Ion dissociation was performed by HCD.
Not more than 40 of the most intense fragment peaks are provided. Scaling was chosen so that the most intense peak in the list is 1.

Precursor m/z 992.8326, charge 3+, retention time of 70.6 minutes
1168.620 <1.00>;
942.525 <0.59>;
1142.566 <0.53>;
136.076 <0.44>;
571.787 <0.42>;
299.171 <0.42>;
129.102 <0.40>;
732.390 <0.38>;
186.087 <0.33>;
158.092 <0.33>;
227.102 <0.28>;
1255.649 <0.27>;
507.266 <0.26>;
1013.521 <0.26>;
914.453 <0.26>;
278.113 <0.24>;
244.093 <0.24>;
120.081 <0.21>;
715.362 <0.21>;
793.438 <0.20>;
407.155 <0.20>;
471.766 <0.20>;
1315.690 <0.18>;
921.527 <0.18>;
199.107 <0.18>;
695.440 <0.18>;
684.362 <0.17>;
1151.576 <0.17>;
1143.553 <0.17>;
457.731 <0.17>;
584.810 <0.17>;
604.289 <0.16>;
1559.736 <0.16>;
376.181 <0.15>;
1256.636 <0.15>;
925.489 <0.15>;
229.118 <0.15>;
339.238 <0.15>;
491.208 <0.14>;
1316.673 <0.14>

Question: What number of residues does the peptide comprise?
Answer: It has 25 residues.

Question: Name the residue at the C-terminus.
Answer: D, that is, aspartate.

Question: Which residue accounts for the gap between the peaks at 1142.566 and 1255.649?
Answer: Subtraction gives 113.083, which matches the residue mass of leucine or isoleucine (L/I) (113.084).

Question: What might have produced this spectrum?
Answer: NALKQETEVELYNEFPEPIKLDKND
Confidence: firm, 99%

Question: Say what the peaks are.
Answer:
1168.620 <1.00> [y10+];
942.525 <0.59> [y8+];
1142.566 <0.53> [b10+];
136.076 <0.44> [imm(Y)];
571.787 <0.42> [b10++];
299.171 <0.42> [b3+];
129.102 <0.40> [n/a];
732.390 <0.38> [y6+];
186.087 <0.33> [b2+];
158.092 <0.33> [a2+];
227.102 <0.28> [int. PE];
1255.649 <0.27> [b11+];
507.266 <0.26> [b9++];
1013.521 <0.26> [b9+];
914.453 <0.26> [b8+];
278.113 <0.24> [int. YN];
244.093 <0.24> [int. NE];
120.081 <0.21> [imm(F)];
715.362 <0.21> [y6-NH3+];
793.438 <0.20> [n/a];
407.155 <0.20> [int. YNE];
471.766 <0.20> [y8++];
1315.690 <0.18> [y11+];
921.527 <0.18> [n/a];
199.107 <0.18> [int. PE-CO];
695.440 <0.18> [int. PIKLDK];
684.362 <0.17> [b6+];
1151.576 <0.17> [n/a];
1143.553 <0.17> [n/a];
457.731 <0.17> [b8++];
584.810 <0.17> [y10++];
604.289 <0.16> [y5+];
1559.736 <0.16> [n/a];
376.181 <0.15> [y3+];
1256.636 <0.15> [n/a];
925.489 <0.15> [y8-NH3+];
229.118 <0.15> [int. EV];
339.238 <0.15> [int. PIK];
491.208 <0.14> [y4+];
1316.673 <0.14> [n/a]

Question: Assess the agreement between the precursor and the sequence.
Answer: Expected m/z 992.8327; deviation -0.1 ppm.

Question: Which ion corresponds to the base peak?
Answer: At m/z 1168.620: y10+, corresponding to the last 10 residues (PEPIKLDKND), charge 1+.

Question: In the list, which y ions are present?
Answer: y3, y4, y5, y6, y8, y10 and y11.